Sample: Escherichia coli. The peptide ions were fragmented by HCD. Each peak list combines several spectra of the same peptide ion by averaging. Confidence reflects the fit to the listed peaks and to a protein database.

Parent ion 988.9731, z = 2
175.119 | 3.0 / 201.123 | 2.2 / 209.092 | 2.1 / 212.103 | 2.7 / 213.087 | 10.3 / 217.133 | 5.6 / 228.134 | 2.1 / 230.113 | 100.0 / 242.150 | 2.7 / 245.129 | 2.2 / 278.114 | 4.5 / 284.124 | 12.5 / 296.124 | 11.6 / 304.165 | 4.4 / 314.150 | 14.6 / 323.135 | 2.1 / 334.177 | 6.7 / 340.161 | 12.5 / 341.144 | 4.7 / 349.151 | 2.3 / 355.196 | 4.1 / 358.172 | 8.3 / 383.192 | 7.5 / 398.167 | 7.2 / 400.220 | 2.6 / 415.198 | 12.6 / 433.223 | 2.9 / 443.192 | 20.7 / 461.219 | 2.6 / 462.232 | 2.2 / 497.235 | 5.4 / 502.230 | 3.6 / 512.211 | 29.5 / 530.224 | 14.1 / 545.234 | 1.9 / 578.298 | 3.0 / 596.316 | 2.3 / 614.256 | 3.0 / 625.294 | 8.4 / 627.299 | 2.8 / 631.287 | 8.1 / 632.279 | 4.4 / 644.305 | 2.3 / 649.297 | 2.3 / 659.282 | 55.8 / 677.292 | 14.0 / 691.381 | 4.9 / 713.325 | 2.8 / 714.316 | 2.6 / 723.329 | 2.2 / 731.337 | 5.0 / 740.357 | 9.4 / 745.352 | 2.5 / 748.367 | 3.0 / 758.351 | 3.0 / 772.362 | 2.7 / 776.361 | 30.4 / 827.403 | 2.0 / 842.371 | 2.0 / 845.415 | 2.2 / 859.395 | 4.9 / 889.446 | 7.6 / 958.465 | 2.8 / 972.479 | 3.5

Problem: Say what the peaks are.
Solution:
230.11 → y(2)
358.17 → y(3)
740.36 → y(7)
296.12 → b(3)
443.19 → b(4)
530.22 → b(5)
677.29 → b(6)
776.36 → b(7)
889.45 → b(8)
212.10 → y(2)-H2O
213.09 → y(2)-NH3
340.16 → y(3)-H2O
341.14 → y(3)-NH3
625.29 → y(6)-H2O
723.33 → y(7)-NH3
278.11 → b(3)-H2O
512.21 → b(5)-H2O
659.28 → b(6)-H2O
758.35 → b(7)-H2O
958.47 → b(9)-H2O
415.20 → a(4)
502.23 → a(5)
649.30 → a(6)
748.37 → a(7)
201.12 → int(LS)
217.13 → int(PF-CO)
228.13 → int(VQ)
245.13 → int(PF)
284.12 → int(PAD)
334.18 → int(SFV)
349.15 → int(SFN)
383.19 → int(PADV)
398.17 → int(NPAD)
462.23 → int(LSFN)
578.30 → int(PFSFV)
691.38 → int(PFSFVL)

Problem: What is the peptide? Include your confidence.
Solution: Q(pyro)SPFSFVLSFNPADVQPN
Conf.: 0.99

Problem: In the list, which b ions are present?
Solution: b3, b4, b5, b6, b7 and b8.

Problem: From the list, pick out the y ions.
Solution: y2, y3 and y7.

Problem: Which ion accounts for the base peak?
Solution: Peak at m/z 230.113, assigned y(2): the last 2 residues (PN), charge 1+.

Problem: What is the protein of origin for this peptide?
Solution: Uncharacterized lipoprotein YbaY (ybaY, P77717), residues 96 to 113.